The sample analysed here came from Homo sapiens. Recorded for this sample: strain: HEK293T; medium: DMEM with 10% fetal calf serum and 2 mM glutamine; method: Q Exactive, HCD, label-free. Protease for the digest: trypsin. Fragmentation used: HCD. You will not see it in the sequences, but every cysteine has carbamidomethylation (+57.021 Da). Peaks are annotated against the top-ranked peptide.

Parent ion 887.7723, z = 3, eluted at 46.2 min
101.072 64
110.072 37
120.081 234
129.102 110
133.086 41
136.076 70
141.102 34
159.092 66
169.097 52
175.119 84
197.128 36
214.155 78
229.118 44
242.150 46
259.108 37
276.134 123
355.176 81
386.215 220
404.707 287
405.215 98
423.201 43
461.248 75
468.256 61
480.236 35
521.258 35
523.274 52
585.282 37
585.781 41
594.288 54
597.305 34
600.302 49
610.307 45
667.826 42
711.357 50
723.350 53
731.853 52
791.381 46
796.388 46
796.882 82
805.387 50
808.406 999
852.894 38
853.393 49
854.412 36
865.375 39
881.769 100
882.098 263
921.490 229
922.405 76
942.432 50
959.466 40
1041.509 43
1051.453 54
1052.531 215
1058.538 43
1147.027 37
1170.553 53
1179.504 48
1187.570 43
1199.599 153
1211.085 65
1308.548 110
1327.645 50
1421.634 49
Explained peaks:
* 175.12 = y1
* 386.22 = y3
* 523.27 = y4
* 610.31 = y5
* 711.36 = y6
* 808.41 = y7
* 404.71 = y7^2+
* 921.49 = y8
* 461.25 = y8^2+
* 1052.53 = y9
* 1199.60 = y10
* 600.30 = y10^2+
* 242.15 = b2
* 959.47 = b8
* 480.24 = b8^2+
* 1058.54 = b9
* 1187.57 = b10
* 594.29 = b10^2+
* 667.83 = b11^2+
* 731.85 = b12^2+
* 805.39 = b13^2+
* 791.38 = y7-NH3
* 942.43 = b8-NH3
* 1041.51 = b9-NH3
* 521.26 = b9-NH3^2+
* 1170.55 = b10-NH3
* 585.28 = b10-H2O^2+
* 585.78 = b10-NH3^2+
* 796.39 = b13-H2O^2+
* 796.88 = b13-NH3^2+
* 101.07 = a1
* 214.16 = a2
* 881.77 = parent-H2O^3+
* 882.10 = parent-NH3^3+
* 229.12 = int(VE)
* 276.13 = int(FQ)
* 423.20 = int(FQF)
* 110.07 = immonium H
* 120.08 = immonium F
Best match: QLKDNTCVVEFQFMLPTSHPNR 99%
Modifications: only the fixed ones | Elemental formula: C116H181N33O35S2 | Cleavages seen: 14 of 21 | From protein: Acetyl-CoA carboxylase 1 (ACACA, Q13085) | Measured neutral mass: 2660.295 Da | Order not fixed by the main ion series: Q1-L2, K3-V8, P20-N21